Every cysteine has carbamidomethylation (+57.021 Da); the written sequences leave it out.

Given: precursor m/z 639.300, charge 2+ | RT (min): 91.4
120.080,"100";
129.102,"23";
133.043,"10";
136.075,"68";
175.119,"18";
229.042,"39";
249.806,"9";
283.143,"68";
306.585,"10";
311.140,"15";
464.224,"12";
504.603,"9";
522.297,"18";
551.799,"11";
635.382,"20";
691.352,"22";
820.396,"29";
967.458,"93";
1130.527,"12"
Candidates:
* FYFENLW(ox)SR (75%)
Precursor neutral mass: 1276.585 Da
Ions assigned:
120.080 imm F
967.458 y7
136.075 imm Y
283.143 a2
820.396 y6
691.352 y5
175.119 y1
311.140 b2
1130.527 y8
464.224 y3

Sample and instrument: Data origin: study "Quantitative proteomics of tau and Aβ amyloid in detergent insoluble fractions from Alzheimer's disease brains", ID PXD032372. The sample was prepared from Homo sapiens. Sample conditions: material: frontal cortex; clinical group: Alzheimer's disease. Proteins were proteolysed with trypsin. Fragmentation: HCD; instrument: Orbitrap Eclipse.